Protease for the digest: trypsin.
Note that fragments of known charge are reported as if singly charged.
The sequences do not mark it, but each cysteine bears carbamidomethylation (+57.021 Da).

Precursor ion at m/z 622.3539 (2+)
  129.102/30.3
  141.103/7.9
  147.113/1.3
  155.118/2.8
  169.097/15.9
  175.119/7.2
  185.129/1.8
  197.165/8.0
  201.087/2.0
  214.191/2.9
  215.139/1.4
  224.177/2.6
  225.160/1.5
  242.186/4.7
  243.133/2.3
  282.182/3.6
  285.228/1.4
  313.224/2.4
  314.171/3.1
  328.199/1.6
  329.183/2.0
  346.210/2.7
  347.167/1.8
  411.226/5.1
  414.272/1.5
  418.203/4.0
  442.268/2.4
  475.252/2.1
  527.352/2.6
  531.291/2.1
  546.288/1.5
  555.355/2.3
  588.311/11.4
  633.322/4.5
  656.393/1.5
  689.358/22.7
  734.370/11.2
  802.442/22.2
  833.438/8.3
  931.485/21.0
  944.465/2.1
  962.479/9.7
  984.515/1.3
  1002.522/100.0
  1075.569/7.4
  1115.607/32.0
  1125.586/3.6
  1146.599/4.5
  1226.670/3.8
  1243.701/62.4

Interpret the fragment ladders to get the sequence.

Taking the precursor at m/z 622.3539 with its charge of 2+, we get a neutral mass of 1242.693 Da.

Stepping through the y ions from the C-terminus, beginning from water plus a proton (19.018):
y1 175.119: +156.101 = R
y3 347.167: +172.048 = perhaps D + G (order unknown)
y4 418.203: +71.036 = A
y5 531.291: +113.088 = L/I
y6 588.311: +57.020 = G
y7 689.358: +101.047 = T
y8 802.442: +113.084 = L/I
y9 931.485: +129.043 = E
y10 1002.522: +71.037 = A
y11 1115.607: +113.085 = L/I
From the final y ion to the full peptide (MH+): 128.09 = K

b ions, from the N-terminus, starting at a proton (1.007):
b2 242.186: +241.179 = perhaps K + L/I (order unknown)
b3 313.224: +71.038 = A
b4 442.268: +129.044 = E
b5 555.355: +113.087 = L/I
b6 656.393: +101.038 = T

Result: KLAELTGLA{172.048}R, incomplete where a mass is shown. L = Leu or Ile.

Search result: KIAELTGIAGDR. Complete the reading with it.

GD accounts for the 172.048 gap (calc. 172.048).
Whole peptide: calculated 1242.693 Da, measured 1242.693.

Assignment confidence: almost certain
Peak labels: 175.119 -> y1, 185.129 -> internal IA, 201.087 -> internal AE, 214.191 -> a2, 215.139 -> internal LT, 224.177 -> b2-H2O, 225.160 -> b2-NH3, 242.186 -> b2, 243.133 -> internal EL, 285.228 -> a3, 313.224 -> b3, 314.171 -> internal IAE, 347.167 -> y3, 414.272 -> a4, 418.203 -> y4, 442.268 -> b4, 527.352 -> a5, 531.291 -> y5, 555.355 -> b5, 588.311 -> y6, 656.393 -> b6, 689.358 -> y7, 802.442 -> y8, 931.485 -> y9, 984.515 -> y10-H2O, 1002.522 -> y10, 1115.607 -> y11, 1243.701 -> parent